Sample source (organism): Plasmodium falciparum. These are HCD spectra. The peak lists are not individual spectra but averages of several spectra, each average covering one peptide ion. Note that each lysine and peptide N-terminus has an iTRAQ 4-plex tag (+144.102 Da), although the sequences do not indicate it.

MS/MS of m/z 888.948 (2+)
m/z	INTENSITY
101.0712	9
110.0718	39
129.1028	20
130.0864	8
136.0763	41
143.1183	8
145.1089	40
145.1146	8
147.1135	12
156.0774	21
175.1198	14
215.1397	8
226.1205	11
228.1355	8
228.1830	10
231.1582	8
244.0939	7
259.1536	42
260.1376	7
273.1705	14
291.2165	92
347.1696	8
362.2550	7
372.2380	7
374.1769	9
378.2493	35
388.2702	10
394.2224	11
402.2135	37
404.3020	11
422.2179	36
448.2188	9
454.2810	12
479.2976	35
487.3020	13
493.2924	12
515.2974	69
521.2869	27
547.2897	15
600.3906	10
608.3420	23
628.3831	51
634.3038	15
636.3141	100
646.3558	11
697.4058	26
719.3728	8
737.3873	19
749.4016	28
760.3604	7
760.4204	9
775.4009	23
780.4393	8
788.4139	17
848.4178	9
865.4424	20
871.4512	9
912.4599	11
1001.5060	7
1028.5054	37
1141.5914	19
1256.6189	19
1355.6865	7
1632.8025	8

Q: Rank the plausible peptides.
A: NYVDIYQEETSK - 99%

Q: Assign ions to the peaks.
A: {"imm(Q)": 101.0712, "imm(Y)": 136.0763, "whole tag": 145.1089, "a1": 231.1582, "b1": 259.1536, "y1": 291.2165, "y2": 378.2493, "a2": 394.2224, "b2": 422.2179, "y3": 479.2976, "a3": 493.2924, "b3": 521.2869, "y4": 608.3420, "b4": 636.3141, "y5-H2O": 719.3728, "y5": 737.3873, "b5": 749.4016, "y6-NH3": 848.4178, "y6": 865.4424, "b6": 912.4599, "y7": 1028.5054, "y8": 1141.5914, "y9": 1256.6189, "y10": 1355.6865}

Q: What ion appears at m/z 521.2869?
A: What appears at m/z 521.2869 is b3, namely the first 3 residues (NYV), charge 1+.

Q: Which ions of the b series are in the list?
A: b1, b2, b3, b4, b5 and b6.

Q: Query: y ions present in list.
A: y1, y2, y3, y4, y5, y6, y7, y8, y9 and y10.